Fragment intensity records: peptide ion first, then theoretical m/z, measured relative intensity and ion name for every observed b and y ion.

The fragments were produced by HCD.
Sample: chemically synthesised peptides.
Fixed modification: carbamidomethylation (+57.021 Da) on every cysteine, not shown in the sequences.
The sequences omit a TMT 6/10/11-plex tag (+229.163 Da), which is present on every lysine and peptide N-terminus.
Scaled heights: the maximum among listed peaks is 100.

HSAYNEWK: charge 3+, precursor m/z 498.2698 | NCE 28
227.634 7 b(2)^2
263.153 12 b(3)^2
281.681 5 y(2)^2
344.684 12 b(4)^2
367.229 9 b(1)
376.276 100 y(1)
401.706 42 b(5)^2
403.224 2 y(4)^2
454.261 10 b(2)
466.227 35 b(6)^2
525.298 43 b(3)
559.267 3 b(7)^2
562.355 70 y(2)
688.362 25 b(4)
691.398 20 y(3)
802.405 13 b(5)
805.441 11 y(4)
931.447 16 b(6)
968.504 1 y(5)

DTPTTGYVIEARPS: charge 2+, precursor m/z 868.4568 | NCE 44
203.103 34 y(2)
345.197 100 b(1)
359.204 4 y(3)
430.241 21 y(4)
446.245 24 b(2)
644.345 10 b(4)
745.393 9 b(5)
802.414 27 b(6)
965.478 17 b(7)
1064.546 6 b(8)
1092.568 3 y(10)
1290.669 5 y(12)
1391.717 3 y(13)

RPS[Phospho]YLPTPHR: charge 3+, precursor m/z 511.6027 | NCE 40
175.119 100 y(1)
193.639 13 b(1)^2
205.119 3 y(3)^2
242.166 11 b(2)^2
304.169 7 y(5)^2
312.178 3 y(2)
325.665 7 b(3)^2
386.271 7 b(1)
409.231 36 y(3)
463.739 7 b(5)^2
483.324 5 b(2)
510.278 8 y(4)
607.331 96 y(5)
720.415 9 y(6)
883.478 7 y(7)

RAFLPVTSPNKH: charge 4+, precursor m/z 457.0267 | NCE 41
156.077 100 y(1)
193.639 7 b(1)^2
229.158 7 b(2)^2
257.171 6 y(2)^2
302.692 17 b(3)^2
314.192 4 y(3)^2
359.234 68 b(4)^2
362.719 15 y(4)^2
386.271 15 b(1)
406.235 4 y(5)^2
407.760 84 b(5)^2
457.295 41 b(6)^2
507.819 20 b(7)^2
513.335 20 y(2)
551.335 13 b(8)^2
557.343 1 b(11)^3
604.377 9 b(3)
627.378 10 y(3)
656.882 1 b(10)^2
717.461 18 b(4)
724.430 10 y(4)
811.462 4 y(5)
814.514 2 b(5)
912.510 2 y(6)
913.582 4 b(6)
1014.630 1 b(7)
1101.662 1 b(8)

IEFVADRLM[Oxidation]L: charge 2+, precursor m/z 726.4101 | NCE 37
132.102 5 y(1)
279.137 23 y(2)
343.254 100 b(1)
392.221 4 y(3)
417.231 1 y(7)^2
472.297 85 b(2)
530.803 87 b(7)^2
548.323 24 y(4)
587.345 17 b(8)^2
619.365 58 b(3)
660.863 16 b(9)^2
718.434 67 b(4)
734.387 6 y(6)
789.471 28 b(5)
833.455 4 y(7)
904.498 46 b(6)
980.523 7 y(8)
1109.566 11 y(9)

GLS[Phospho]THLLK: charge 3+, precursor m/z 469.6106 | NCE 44
287.192 19 b(1)
370.255 3 y(4)^2
376.276 77 y(1)
400.276 17 b(2)
489.360 100 y(2)
602.444 39 y(3)
739.503 2 y(4)

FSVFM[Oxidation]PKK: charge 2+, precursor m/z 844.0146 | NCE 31
376.276 27 y(1)
377.239 50 b(1)
464.271 36 b(2)
489.315 5 y(4)^2
562.849 7 y(5)^2
563.339 65 b(3)
612.383 4 y(6)^2
655.899 15 y(7)^2
656.380 17 b(7)^2
710.407 49 b(4)
830.586 100 y(3)
857.443 39 b(5)
977.622 18 y(4)
1124.690 29 y(5)
1223.759 9 y(6)
1310.791 24 y(7)
1311.754 15 b(7)

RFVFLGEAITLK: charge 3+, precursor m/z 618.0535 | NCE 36
193.639 2 b(1)^2
245.184 2 y(2)^2
267.173 2 b(2)^2
295.707 3 y(3)^2
316.708 3 b(3)^2
376.276 61 y(1)
386.271 3 b(1)
390.242 12 b(4)^2
446.784 12 b(5)^2
475.295 15 b(6)^2
489.360 53 y(2)
539.816 98 b(7)^2
575.335 83 b(8)^2
590.407 100 y(3)
631.877 22 b(9)^2
660.410 5 y(10)^2
682.400 10 b(10)^2
703.492 22 y(4)
738.942 1 b(11)^2
774.529 12 y(5)
779.477 5 b(4)
892.561 3 b(5)
903.571 2 y(6)
949.582 4 b(6)
960.593 6 y(7)
1073.677 1 y(8)
1078.625 16 b(7)
1149.662 18 b(8)
1262.746 3 b(9)

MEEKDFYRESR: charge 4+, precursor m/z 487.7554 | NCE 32
175.119 4 y(1)
262.151 17 y(2)
361.211 2 b(1)
391.194 6 y(3)
429.217 85 y(6)^2
443.909 6 y(8)^3
486.923 4 y(9)^3
488.781 7 b(4)^2
490.253 6 b(2)
519.943 4 b(8)^3
529.937 4 y(10)^3
546.294 100 b(5)^2
547.295 11 y(4)
562.957 9 b(9)^3
591.968 9 b(10)^3
619.296 4 b(3)
619.828 13 b(6)^2
701.360 4 b(7)^2

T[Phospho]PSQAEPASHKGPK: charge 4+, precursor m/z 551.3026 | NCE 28
342.227 4 y(5)^3
371.238 3 y(6)^3
376.276 9 y(1)
411.184 8 b(1)
427.268 62 y(8)^3
444.308 7 y(4)^2
473.328 3 y(2)
493.961 5 y(10)^3
512.837 10 y(5)^2
530.350 4 y(3)
556.353 15 y(6)^2
558.287 7 b(11)^3
591.872 5 y(7)^2
598.009 11 y(13)^3
640.398 100 y(8)^2
704.919 8 y(9)^2
723.328 8 b(4)
740.438 8 y(10)^2
794.365 10 b(5)
923.407 16 b(6)

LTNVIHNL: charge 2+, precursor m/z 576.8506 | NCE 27
246.145 12 y(2)
343.254 2 b(1)
383.204 51 y(3)
454.282 100 b(6)^2
496.288 5 y(4)
511.303 92 b(7)^2
558.345 6 b(3)
657.413 28 b(4)
770.497 68 b(5)
907.556 8 b(6)

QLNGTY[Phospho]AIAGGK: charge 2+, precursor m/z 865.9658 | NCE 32
358.229 42 b(1)
376.276 100 y(1)
433.297 20 y(2)
471.313 27 b(2)
490.319 27 y(3)
561.356 33 y(4)
585.356 27 b(3)
642.377 6 b(4)
674.440 90 y(5)
743.425 9 b(5)
745.477 11 y(6)
986.455 4 b(6)
988.507 7 y(7)
1057.492 6 b(7)
1089.554 4 y(8)
1146.576 15 y(9)
1170.576 9 b(8)
1241.613 8 b(9)
1260.619 10 y(10)
1298.634 3 b(10)
1373.703 11 y(11)